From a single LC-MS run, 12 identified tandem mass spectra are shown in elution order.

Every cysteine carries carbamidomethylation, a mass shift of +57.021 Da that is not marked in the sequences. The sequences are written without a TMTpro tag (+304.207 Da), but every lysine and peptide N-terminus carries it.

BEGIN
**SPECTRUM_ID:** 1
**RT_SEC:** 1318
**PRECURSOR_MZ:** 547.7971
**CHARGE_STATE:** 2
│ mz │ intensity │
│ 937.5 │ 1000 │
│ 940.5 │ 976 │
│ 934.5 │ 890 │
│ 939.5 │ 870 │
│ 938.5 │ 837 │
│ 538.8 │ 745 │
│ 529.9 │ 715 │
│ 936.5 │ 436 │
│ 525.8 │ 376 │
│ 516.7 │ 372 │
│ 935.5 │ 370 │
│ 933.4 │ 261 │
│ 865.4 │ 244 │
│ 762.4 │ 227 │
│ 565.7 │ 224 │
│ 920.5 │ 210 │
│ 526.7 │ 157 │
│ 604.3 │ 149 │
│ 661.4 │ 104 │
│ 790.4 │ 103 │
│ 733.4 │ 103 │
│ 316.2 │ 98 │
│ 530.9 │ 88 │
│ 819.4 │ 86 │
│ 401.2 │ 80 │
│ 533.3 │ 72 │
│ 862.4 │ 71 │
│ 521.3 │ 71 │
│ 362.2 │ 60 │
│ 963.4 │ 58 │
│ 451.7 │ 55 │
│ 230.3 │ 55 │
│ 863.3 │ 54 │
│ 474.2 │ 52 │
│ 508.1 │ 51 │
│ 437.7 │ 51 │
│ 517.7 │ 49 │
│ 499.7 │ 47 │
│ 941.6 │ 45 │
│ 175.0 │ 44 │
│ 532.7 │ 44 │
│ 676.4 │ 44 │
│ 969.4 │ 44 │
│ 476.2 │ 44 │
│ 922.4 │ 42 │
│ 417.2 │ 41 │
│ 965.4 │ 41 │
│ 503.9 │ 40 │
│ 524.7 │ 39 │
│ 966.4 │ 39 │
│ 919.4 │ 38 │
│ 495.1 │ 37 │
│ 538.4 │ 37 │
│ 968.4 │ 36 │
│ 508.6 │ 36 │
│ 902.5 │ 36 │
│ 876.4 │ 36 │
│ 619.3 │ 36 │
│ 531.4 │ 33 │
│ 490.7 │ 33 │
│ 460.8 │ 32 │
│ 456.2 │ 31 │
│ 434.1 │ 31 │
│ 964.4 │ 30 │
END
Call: GGGGAGTGTR (confidence 0.90)
Theoretical neutral mass: 1093.5801 Da
Bonds covered: 9 of 9
Source protein: Chaperone protein DnaJ (dnaJ, A0A291QCA4)
Annotated peaks:
  175.0 y1+
  434.1 y4+
  619.3 y7+
  676.4 y8+
  733.4 y9+
  362.2 b1+
  533.3 b4+
  604.3 b5+
  661.4 b6+
  762.4 b7+
  819.4 b8+
  920.5 b9+
  316.2 y3-NH3+
  417.2 y4-NH3+
  474.2 y5-NH3+
  401.2 b2-H2O+
  902.5 b9-H2O+
  538.8 prec-H2O++

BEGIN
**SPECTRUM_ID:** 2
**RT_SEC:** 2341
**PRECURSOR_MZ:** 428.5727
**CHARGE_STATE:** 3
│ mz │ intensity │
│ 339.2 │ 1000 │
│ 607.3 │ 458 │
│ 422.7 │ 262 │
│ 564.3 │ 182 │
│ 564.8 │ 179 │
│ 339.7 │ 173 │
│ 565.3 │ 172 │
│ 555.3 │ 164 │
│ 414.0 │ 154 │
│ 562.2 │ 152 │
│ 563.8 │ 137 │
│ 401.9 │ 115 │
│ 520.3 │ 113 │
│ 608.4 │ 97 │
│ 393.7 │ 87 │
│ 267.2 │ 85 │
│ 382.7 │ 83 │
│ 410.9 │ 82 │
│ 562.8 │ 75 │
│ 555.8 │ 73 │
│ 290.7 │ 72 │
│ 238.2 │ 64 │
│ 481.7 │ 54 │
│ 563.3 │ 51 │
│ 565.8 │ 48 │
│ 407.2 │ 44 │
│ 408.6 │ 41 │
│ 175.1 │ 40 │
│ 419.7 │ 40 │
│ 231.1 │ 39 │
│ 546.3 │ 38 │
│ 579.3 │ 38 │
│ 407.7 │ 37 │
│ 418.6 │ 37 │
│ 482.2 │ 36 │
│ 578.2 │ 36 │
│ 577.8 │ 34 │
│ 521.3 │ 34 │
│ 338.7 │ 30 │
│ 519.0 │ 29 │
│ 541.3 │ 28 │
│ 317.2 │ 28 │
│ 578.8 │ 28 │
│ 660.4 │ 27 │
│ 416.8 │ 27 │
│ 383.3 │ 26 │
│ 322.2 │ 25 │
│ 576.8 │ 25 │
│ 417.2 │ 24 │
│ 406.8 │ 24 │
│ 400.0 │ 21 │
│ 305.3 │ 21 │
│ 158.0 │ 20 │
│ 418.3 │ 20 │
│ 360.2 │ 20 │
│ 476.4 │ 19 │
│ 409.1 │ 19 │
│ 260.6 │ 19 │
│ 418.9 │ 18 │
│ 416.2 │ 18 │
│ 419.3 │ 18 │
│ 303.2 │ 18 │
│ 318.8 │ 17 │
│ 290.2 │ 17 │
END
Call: RTDSPTFR (confidence 0.99)
Theoretical neutral mass: 1282.6954 Da
Bonds covered: 5 of 7
Source protein: Uracil phosphoribosyltransferase (upp, A0ABY3WU00)
Annotated peaks:
  175.1 y1+
  322.2 y2+
  520.3 y4+
  607.3 y5+
  562.2 b2+
  339.2 b3++
  382.7 b4++
  555.3 b7++
  521.3 y4+ isotope
  608.4 y5+ isotope

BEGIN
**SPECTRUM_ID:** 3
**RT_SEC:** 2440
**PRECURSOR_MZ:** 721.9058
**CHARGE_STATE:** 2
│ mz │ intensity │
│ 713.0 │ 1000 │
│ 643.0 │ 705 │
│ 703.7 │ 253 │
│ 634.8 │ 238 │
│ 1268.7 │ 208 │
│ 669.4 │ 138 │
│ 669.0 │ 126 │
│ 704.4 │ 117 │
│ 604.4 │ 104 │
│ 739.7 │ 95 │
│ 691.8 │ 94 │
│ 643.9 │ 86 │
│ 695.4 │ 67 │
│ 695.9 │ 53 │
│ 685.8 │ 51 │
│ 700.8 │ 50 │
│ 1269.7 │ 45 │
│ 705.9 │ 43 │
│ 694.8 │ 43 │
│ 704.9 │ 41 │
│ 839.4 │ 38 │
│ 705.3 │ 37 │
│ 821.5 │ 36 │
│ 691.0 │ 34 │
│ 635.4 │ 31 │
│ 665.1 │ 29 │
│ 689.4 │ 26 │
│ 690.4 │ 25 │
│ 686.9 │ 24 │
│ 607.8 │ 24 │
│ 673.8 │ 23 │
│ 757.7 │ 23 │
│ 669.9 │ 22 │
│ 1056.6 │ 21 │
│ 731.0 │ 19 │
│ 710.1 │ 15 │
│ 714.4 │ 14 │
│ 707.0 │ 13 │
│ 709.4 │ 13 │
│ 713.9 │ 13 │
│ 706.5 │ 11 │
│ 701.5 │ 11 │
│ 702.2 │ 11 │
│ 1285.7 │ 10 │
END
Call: GLEAPQRPDR (confidence 0.90)
Theoretical neutral mass: 1441.7962 Da
Bonds covered: 3 of 9
Source protein: Protein translocase subunit SecA (secA, A0A291Q9L4)
Annotated peaks:
  839.4 y7+
  604.4 b3+
  1056.6 b7+
  1268.7 b9+
  634.8 b9++
  821.5 y7-H2O+
  713.0 prec-H2O++
  1269.7 b9+ isotope

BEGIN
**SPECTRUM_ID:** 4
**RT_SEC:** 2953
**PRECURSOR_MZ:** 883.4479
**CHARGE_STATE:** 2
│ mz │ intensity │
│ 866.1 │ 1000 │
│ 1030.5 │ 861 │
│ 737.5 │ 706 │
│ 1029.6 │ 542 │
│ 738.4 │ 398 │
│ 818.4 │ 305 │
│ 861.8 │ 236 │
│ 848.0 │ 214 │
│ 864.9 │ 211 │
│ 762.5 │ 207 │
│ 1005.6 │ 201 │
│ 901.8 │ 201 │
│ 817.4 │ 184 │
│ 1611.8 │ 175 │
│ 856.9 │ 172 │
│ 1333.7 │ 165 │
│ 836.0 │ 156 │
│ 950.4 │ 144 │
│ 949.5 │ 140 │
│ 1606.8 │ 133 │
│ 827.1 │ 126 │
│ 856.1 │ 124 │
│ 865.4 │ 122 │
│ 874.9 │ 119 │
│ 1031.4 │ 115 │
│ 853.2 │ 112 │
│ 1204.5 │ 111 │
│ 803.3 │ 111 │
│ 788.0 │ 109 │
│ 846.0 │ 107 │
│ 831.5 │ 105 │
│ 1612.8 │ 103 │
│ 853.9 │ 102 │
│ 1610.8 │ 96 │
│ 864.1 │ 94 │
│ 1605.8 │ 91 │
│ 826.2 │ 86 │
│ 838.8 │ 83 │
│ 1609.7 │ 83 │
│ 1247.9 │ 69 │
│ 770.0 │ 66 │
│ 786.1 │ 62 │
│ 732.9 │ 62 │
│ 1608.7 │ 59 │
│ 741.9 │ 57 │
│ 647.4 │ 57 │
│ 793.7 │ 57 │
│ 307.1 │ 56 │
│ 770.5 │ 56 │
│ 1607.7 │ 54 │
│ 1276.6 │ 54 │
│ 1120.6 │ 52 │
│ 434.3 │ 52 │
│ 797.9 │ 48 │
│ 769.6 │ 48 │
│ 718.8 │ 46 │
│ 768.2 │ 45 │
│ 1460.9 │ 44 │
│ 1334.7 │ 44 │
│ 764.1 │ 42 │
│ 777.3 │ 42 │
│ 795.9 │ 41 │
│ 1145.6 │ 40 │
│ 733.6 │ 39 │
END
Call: ETSDPDNIVTTNR (confidence 0.90)
Theoretical neutral mass: 1764.8815 Da
Bonds covered: 3 of 12
Source protein: DUF397 domain-containing protein (KY5_3832, A0A291QAM1)
Annotated peaks:
  817.4 y7+
  1029.6 y9+
  434.3 b1+
  737.5 b4+
  949.5 b6+
  1460.9 b11-NH3+
  738.4 b4+ isotope

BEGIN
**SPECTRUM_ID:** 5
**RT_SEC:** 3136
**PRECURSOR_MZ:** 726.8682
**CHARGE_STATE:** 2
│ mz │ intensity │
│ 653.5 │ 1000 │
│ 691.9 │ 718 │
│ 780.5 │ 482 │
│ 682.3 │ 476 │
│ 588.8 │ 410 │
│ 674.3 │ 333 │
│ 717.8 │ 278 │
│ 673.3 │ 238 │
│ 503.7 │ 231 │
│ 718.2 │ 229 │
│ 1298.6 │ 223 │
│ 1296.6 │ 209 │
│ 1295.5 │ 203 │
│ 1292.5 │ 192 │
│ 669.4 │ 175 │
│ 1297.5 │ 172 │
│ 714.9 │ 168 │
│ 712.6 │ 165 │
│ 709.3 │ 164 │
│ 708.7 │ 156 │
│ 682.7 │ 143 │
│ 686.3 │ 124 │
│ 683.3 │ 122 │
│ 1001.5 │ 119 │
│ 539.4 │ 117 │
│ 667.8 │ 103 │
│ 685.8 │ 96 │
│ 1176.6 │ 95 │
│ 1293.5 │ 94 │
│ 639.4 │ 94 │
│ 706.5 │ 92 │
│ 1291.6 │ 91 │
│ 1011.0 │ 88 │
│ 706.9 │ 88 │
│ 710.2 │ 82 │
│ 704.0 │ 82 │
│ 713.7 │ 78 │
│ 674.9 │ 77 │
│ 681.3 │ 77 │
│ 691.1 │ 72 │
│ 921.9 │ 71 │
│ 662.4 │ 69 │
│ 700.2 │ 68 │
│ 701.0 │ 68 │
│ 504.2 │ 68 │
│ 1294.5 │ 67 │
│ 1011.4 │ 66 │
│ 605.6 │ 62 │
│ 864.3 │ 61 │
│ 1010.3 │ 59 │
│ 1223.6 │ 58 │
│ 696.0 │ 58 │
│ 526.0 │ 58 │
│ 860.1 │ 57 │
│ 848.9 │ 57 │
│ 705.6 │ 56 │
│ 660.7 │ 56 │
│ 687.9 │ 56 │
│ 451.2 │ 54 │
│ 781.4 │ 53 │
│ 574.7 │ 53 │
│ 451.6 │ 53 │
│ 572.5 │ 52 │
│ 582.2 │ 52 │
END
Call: FGRDPEAVEE (confidence 0.98)
Theoretical neutral mass: 1451.7217 Da
Bonds covered: 5 of 9
Source protein: tRNA (guanine-N(1)-)-methyltransferase (trmD, A0A291QH08)
Annotated peaks:
  673.3 y6+
  1001.5 y9+
  780.5 b4+
  539.4 b7++
  1176.6 b8+
  588.8 b8++
  653.5 b9++
  717.8 prec-H2O++
  781.4 b4+ isotope

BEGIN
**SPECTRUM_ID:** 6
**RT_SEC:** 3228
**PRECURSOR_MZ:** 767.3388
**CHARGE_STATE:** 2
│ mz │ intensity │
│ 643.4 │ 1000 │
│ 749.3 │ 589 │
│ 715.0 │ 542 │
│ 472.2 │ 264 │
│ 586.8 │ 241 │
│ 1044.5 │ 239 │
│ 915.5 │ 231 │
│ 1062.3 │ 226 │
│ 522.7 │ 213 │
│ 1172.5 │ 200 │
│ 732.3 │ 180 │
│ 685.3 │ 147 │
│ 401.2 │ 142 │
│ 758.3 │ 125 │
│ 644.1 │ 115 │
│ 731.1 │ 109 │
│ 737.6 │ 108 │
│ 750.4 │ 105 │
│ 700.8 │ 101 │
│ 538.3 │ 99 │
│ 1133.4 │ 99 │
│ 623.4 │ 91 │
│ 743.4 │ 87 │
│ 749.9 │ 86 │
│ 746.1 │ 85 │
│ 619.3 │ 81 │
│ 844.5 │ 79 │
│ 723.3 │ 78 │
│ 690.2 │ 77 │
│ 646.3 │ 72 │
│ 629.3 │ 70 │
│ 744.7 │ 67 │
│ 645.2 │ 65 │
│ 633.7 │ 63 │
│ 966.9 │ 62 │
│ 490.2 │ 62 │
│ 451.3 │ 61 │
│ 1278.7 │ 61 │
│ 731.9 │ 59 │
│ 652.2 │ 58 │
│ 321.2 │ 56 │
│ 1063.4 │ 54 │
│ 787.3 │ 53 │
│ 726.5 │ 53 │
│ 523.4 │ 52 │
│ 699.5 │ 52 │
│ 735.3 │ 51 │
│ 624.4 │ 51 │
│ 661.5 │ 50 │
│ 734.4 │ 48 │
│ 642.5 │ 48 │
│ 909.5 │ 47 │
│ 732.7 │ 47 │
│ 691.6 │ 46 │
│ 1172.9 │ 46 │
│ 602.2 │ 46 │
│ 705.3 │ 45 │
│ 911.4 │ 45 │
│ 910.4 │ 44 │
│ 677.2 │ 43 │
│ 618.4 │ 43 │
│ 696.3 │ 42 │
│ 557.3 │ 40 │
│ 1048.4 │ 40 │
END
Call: CDYTAEQIDD (confidence 0.99)
Theoretical neutral mass: 1532.6625 Da
Bonds covered: 5 of 9
Source protein: Uncharacterized protein (KY5_2562, A0A291Q718)
Annotated peaks:
  490.2 y4+
  619.3 y5+
  690.2 y6+
  743.4 b3+
  844.5 b4+
  915.5 b5+
  1044.5 b6+
  1172.5 b7+
  472.2 y4-H2O+
  602.2 y5-NH3+
  758.3 prec-H2O++

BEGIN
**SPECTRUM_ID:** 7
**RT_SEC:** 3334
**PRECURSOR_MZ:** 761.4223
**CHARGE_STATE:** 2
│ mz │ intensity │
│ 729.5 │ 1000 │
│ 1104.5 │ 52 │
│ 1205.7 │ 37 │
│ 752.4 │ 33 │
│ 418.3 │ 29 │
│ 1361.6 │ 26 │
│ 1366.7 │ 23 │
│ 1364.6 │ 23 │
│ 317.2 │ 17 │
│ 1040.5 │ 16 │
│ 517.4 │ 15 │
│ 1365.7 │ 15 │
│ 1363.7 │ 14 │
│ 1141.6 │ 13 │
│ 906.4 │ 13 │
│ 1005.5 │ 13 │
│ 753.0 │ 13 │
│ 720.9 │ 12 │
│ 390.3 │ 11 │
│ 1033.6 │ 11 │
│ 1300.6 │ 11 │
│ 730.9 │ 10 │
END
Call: IVVNM(+15.99)GVGDAAR (confidence 0.90)
Theoretical neutral mass: 1520.8306 Da
Bonds covered: 4 of 11
Source protein: Large ribosomal subunit protein uL5 (rplE, A0ABY3WDW5)
Annotated peaks:
  317.2 y3+
  1104.5 y11+
  418.3 b1+
  517.4 b2+
  1033.6 b7+
  1205.7 b9+
  390.3 a1+
  752.4 prec-H2O++

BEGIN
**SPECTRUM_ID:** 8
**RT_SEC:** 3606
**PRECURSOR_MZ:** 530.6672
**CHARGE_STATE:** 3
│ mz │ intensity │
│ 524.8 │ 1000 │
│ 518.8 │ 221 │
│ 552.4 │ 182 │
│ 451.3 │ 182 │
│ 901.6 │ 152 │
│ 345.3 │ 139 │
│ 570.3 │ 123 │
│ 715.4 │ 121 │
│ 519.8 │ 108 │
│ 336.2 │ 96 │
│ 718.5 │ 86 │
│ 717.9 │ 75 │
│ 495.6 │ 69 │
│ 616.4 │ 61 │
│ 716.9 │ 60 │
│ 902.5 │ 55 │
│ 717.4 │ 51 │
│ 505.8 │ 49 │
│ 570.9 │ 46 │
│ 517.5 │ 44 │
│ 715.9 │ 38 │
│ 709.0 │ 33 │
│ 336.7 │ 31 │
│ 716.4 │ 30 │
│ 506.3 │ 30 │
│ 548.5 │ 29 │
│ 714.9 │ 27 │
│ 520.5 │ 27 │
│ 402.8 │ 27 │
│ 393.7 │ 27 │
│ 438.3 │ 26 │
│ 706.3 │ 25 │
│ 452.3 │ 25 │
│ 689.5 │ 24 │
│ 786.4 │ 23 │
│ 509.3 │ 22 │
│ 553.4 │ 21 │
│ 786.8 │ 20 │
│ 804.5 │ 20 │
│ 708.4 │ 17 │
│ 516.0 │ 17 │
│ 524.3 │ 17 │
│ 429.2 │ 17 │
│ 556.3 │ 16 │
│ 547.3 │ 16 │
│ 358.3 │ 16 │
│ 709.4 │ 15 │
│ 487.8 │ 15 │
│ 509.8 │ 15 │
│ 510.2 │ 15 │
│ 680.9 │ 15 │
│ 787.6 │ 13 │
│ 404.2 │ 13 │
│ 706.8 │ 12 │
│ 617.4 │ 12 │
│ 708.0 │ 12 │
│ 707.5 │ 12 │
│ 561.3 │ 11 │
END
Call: VIVVADHTK (confidence 0.99)
Theoretical neutral mass: 1588.9798 Da
Bonds covered: 7 of 8
Source protein: Putative transcriptional regulatory protein (KY5_0843, A0A291Q292)
Annotated peaks:
  451.3 y1+
  552.4 y2+
  689.5 y3+
  345.3 y3++
  402.8 y4++
  438.3 y5++
  517.5 b2+
  616.4 b3+
  715.4 b4+
  901.6 b6+
  570.3 b8++
  524.8 prec-H2O+++
  452.3 y1+ isotope
  553.4 y2+ isotope
  617.4 b3+ isotope
  902.5 b6+ isotope

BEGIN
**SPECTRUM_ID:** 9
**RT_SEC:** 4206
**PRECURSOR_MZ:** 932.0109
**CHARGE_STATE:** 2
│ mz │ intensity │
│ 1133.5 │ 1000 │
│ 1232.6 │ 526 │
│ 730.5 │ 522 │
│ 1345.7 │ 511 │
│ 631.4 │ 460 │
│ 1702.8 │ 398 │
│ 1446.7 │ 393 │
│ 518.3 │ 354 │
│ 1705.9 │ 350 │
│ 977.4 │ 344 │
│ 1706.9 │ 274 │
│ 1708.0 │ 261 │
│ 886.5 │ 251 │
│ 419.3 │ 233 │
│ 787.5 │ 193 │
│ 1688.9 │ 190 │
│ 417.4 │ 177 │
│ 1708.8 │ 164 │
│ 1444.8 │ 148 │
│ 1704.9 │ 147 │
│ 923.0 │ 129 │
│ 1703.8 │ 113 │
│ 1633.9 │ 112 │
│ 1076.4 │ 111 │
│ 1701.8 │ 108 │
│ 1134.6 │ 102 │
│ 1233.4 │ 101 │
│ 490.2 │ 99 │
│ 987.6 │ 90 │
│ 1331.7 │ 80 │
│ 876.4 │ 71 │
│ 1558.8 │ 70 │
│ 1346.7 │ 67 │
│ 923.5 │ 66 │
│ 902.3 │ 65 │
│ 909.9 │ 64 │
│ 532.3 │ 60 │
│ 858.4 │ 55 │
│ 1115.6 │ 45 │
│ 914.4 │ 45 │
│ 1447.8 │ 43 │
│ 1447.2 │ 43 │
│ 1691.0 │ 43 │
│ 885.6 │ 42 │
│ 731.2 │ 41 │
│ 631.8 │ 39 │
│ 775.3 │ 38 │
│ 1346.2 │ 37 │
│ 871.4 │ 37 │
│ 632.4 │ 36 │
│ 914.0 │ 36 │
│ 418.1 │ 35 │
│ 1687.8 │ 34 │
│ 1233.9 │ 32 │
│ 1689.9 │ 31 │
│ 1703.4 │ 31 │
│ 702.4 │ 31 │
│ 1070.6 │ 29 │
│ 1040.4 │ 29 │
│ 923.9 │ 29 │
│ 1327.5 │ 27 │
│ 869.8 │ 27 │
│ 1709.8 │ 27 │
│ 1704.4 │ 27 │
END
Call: NVLVGVTTNEDLER (confidence 0.99)
Theoretical neutral mass: 1862.0070 Da
Bonds covered: 11 of 13
Annotated peaks:
  417.4 y3+
  532.3 y4+
  775.3 y6+
  876.4 y7+
  977.4 y8+
  1076.4 y9+
  1133.5 y10+
  1232.6 y11+
  1345.7 y12+
  1444.8 y13+
  419.3 b1+
  518.3 b2+
  631.4 b3+
  730.5 b4+
  787.5 b5+
  886.5 b6+
  987.6 b7+
  1331.7 b10+
  1446.7 b11+
  1688.9 b13+
  1115.6 y10-H2O+
  1070.6 b8-H2O+
  490.2 a2+
  923.0 prec-H2O++
  1134.6 y10+ isotope
  1233.4 y11+ isotope
  1689.9 b13+ isotope

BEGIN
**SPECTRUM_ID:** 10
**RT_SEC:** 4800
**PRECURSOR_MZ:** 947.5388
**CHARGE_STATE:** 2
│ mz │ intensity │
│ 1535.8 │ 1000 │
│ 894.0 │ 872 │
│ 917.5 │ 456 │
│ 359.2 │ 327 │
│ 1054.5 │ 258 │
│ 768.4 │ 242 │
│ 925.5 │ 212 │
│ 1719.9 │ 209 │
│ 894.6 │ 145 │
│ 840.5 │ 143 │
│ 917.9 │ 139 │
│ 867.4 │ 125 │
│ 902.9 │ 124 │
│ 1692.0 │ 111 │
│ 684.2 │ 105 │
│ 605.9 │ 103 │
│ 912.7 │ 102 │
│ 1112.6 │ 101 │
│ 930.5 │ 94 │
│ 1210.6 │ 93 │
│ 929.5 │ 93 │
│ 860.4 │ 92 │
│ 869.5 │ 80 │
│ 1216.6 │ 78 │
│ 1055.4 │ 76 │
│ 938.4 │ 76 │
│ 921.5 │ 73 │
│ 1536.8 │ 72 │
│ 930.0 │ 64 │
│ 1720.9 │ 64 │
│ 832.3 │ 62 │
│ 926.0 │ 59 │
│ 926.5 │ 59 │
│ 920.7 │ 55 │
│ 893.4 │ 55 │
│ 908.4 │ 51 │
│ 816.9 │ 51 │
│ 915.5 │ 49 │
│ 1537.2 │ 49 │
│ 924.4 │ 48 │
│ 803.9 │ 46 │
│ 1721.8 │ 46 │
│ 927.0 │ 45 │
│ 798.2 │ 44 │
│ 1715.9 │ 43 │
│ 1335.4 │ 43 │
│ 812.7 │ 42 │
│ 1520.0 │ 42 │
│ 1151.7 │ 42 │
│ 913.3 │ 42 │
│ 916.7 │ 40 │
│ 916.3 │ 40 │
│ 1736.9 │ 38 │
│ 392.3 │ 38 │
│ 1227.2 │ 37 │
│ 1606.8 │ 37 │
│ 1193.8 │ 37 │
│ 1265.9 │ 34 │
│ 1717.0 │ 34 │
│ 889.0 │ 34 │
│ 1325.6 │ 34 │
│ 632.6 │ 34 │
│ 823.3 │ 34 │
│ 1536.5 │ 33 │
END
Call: SYERPLTGVIDALR (confidence 0.99)
Theoretical neutral mass: 1893.0645 Da
Bonds covered: 7 of 13
Source protein: 3-phosphoshikimate 1-carboxyvinyltransferase (aroA, A0A291QFR3)
Annotated peaks:
  359.2 y3+
  1054.5 y10+
  1210.6 y11+
  605.9 y11++
  392.3 b1+
  684.2 b3+
  840.5 b4+
  1151.7 b7+
  1535.8 b11+
  768.4 b11++
  1606.8 b12+
  803.9 b12++
  1719.9 b13+
  860.4 b13++
  823.3 b4-NH3+
  1692.0 a13+
  938.4 prec-H2O++
  1055.4 y10+ isotope
  1720.9 b13+ isotope

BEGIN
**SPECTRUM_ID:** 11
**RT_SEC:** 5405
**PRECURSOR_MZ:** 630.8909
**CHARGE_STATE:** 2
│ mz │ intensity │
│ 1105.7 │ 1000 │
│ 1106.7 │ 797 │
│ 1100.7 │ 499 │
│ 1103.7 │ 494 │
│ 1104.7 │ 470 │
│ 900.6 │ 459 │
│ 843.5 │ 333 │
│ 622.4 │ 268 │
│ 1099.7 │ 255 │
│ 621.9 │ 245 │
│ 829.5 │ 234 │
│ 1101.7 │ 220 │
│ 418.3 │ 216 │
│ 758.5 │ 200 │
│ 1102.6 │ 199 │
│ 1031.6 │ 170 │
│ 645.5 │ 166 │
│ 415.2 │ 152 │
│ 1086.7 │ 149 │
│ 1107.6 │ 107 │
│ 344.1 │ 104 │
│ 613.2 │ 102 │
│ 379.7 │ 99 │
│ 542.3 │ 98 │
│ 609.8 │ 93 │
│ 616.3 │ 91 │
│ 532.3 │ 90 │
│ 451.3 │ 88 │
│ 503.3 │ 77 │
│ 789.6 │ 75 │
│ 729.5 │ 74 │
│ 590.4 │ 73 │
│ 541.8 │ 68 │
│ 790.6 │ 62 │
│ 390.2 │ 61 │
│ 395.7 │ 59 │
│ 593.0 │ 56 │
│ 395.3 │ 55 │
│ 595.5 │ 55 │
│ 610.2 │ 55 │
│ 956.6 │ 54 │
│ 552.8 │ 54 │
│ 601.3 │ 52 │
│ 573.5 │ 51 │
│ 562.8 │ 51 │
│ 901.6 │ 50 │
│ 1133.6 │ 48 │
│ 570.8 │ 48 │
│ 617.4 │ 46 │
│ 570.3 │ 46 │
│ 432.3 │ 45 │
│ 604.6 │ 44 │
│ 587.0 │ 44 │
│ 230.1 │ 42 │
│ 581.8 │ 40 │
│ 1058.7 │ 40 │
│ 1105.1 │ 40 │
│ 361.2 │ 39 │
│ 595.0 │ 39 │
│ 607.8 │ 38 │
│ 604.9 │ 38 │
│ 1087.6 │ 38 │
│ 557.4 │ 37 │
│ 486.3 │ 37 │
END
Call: LNLIAAWR (confidence 0.99)
Theoretical neutral mass: 1259.7675 Da
Bonds covered: 7 of 7
Source protein: 4-carboxymuconolactone decarboxylase domain/alkylhydroperoxidase AhpD family core domain protein (KY5_3316c, A0A291QA64)
Annotated peaks:
  361.2 y2+
  432.3 y3+
  503.3 y4+
  616.3 y5+
  729.5 y6+
  843.5 y7+
  418.3 b1+
  532.3 b2+
  645.5 b3+
  758.5 b4+
  829.5 b5+
  900.6 b6+
  1086.7 b7+
  344.1 y2-NH3+
  415.2 y3-NH3+
  486.3 y4-NH3+
  390.2 a1+
  1058.7 a7+
  621.9 prec-H2O++
  901.6 b6+ isotope
  1087.6 b7+ isotope

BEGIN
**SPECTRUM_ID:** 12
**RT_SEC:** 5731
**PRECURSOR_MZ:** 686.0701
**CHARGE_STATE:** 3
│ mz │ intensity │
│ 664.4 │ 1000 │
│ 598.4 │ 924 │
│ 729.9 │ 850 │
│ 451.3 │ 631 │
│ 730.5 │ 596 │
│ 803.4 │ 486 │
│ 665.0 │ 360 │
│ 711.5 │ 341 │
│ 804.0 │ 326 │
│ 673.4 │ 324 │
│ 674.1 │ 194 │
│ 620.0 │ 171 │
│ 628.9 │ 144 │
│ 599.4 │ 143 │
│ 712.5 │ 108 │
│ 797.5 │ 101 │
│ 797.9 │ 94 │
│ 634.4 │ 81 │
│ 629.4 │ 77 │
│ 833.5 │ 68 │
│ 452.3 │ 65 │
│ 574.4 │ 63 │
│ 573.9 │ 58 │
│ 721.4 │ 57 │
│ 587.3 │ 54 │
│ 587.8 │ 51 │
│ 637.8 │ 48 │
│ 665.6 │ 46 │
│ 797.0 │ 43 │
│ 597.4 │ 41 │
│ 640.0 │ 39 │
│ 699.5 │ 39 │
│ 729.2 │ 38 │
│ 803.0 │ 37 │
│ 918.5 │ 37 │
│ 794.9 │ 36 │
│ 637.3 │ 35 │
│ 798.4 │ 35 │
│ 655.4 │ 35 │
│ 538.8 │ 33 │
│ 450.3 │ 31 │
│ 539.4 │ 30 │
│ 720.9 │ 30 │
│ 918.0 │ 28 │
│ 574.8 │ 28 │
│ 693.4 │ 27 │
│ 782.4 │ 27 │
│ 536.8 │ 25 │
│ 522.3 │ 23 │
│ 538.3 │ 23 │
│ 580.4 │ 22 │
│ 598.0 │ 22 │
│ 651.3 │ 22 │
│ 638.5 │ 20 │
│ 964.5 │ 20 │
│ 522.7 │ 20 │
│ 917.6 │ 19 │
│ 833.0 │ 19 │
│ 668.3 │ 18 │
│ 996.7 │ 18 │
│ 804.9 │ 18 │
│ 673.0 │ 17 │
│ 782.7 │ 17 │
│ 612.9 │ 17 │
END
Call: LSEPPPFTTALFK (confidence 0.90)
Theoretical neutral mass: 2055.1902 Da
Bonds covered: 4 of 12
Source protein: Siderophore biosynthesis non-ribosomal peptide synthetase modules, Bacillibactin synthetase component F (KY5_0303c, A0A291Q0R2)
Annotated peaks:
  451.3 y1+
  598.4 y2+
  711.5 y3+
  634.4 b3+
  673.4 b10++
  729.9 b11++
  803.4 b12++
  628.9 b9-H2O++
  664.4 b10-H2O++
  452.3 y1+ isotope
  599.4 y2+ isotope
  712.5 y3+ isotope

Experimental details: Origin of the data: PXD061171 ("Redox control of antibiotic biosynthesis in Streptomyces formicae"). In terms of species, the sample is from Streptomyces formicae. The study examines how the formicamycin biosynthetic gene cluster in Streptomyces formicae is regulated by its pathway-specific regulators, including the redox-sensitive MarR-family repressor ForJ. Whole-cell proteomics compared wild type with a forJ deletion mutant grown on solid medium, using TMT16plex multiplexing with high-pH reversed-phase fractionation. Recorded for this sample: material: whole-cell biomass; medium: SFM agar; time: 5 days growth. Proteolysis was carried out with trypsin. Tandem mass spectra were obtained on Orbitrap Eclipse by means of CID fragmentation. MS2 resolution: low (0.5 m/z tolerance).